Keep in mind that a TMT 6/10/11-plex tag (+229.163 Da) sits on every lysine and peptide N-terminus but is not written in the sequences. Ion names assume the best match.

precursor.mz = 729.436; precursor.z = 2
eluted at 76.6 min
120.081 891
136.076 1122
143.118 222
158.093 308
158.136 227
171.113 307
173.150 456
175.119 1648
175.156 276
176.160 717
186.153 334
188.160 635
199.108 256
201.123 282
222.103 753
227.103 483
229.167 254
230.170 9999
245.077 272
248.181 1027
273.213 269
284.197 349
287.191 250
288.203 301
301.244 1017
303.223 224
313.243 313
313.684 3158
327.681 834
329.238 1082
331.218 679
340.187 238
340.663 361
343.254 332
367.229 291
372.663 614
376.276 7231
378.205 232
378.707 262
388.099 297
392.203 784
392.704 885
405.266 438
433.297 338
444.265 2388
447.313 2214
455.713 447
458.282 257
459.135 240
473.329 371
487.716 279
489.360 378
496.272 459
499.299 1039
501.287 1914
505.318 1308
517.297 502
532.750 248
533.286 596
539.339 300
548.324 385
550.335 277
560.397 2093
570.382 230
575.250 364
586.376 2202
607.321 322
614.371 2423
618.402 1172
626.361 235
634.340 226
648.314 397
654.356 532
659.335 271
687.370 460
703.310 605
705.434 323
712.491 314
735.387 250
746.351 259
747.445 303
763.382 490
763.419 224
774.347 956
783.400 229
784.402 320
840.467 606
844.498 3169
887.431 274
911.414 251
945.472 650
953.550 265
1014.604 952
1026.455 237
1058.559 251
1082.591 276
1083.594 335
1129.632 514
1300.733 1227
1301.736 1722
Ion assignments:
y1+ +K 376.276
y2+ +E 505.318
y3+ +L 618.402
y4+ +E 747.445
y5+ +P 844.498
y7+ +GL 1014.604
y8+ +D 1129.632
b1+ +V 329.238
b2+ +D 444.265
b3+ +G 501.287
b4+ +L 614.371
b6+ +PE 840.467
b7+ +L 953.550
b8+ +E 1082.591
a1+ 301.244
a4+ 586.376
internal LPE 340.187
intact tag 230.170
b8+ isotope 1083.594
Suggested sequence: VDGLPELEK (0.99)
Molecular formula: C60[13C]8H114N12[15N]2O20 | Calculated monoisotopic mass: 1456.8543 Da | Protein match: Serpin 38F, isoform A (Spn38F, Q9VII7) | Location: 240-248 | Species: Drosophila melanogaster | Measured neutral mass: 1456.857 Da | Residues whose order the peaks leave open: none

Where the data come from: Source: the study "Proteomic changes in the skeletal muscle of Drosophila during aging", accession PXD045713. The sample was obtained from Drosophila melanogaster. Experimental condition: run type: fraction series; strain: w1118; material: thorax (skeletal muscle), male; mixed conditions: age 1 week and 8 weeks; fraction: 13. The peptides result from digestion with trypsin. Data were collected with HCD fragmentation on Orbitrap Fusion.